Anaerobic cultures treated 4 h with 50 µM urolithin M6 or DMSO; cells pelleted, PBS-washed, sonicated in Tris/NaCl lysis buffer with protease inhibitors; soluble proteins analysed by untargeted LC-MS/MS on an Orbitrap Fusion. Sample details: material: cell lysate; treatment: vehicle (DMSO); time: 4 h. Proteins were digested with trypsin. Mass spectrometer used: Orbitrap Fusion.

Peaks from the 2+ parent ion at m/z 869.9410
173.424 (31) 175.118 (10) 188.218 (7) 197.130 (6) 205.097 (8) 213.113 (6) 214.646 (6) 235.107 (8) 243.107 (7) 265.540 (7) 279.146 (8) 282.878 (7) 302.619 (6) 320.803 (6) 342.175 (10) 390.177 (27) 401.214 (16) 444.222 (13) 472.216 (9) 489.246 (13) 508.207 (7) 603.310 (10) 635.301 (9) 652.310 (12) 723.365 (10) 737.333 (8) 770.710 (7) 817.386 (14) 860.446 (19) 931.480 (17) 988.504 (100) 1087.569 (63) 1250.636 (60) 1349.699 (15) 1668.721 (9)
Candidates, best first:
1. FGGQVYVGAGTVTTPER, 99%
Formula: C77H119N21O25
Calculated mass: 1737.8686 Da
Error: -0.7 ppm
Bonds covered: 10 of 16
From protein: 2-dehydro-3-deoxyphosphogluconate aldolase/(4S)-4-hydroxy-2-oxoglutarate aldolase (ABID13_002448, A0ABV2FXQ2)
Protein positions: 57-73
Taxon: Enterocloster citroniae
Order not shown by the fragments: F1-G2, G3-Q4, G10-V12, P15-E16
Peak identities:
- y1, 175.118
- b2, 205.097
- internal GGQ, 243.107
- internal GGQV, 342.175
- b4, 390.177
- y3, 401.214
- b5-NH3, 472.216
- b5, 489.246
- y5, 603.310
- b6, 652.310
- y8, 860.446
- y9, 931.480
- y10, 988.504
- y11, 1087.569
- y12, 1250.636
- y13, 1349.699